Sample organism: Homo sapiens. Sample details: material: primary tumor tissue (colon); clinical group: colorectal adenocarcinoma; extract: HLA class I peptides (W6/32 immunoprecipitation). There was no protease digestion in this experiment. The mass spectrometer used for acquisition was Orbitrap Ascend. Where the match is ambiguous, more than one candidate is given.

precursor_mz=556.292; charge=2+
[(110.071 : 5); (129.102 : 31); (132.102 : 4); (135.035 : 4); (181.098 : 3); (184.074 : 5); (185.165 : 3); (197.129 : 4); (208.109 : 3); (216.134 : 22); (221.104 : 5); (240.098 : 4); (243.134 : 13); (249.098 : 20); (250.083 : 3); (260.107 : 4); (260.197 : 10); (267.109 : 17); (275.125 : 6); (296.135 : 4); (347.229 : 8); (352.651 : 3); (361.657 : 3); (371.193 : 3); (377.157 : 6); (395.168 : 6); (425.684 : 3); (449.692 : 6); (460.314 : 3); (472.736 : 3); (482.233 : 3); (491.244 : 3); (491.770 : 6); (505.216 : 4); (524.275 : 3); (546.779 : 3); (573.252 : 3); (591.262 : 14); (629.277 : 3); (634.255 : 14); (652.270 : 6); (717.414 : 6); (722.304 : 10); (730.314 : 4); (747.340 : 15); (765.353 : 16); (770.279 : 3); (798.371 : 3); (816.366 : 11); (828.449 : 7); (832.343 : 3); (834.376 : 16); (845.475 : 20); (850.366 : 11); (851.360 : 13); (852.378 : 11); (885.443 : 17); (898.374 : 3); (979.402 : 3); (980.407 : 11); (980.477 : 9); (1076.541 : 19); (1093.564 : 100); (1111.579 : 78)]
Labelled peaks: 132.10 [y1], 260.20 [y2], 347.23 [y3], 460.31 [y4], 717.41 [y6], 845.48 [y7], 491.77 [y8^2+], 267.11 [b2], 395.17 [b3], 652.27 [b5], 765.35 [b6], 852.38 [b7], 980.48 [b8], 828.45 [y7-NH3], 249.10 [b2-H2O], 377.16 [b3-H2O], 505.22 [b4-H2O], 634.26 [b5-H2O], 747.34 [b6-H2O], 834.38 [b7-H2O], 482.23 [b8-NH3^2+], 1111.58 [p], 371.19 [internal QEI], 110.07 [imm(H)]
Possible peptides:
* EHQQEISKI (99%)
Chemical formula: C47H78N14O17 | Matched intensity: 44% | Cleavages seen: 7 of 8 | Neutral mass: 1110.569 Da | Order not fixed by the main ion series: Q4-E5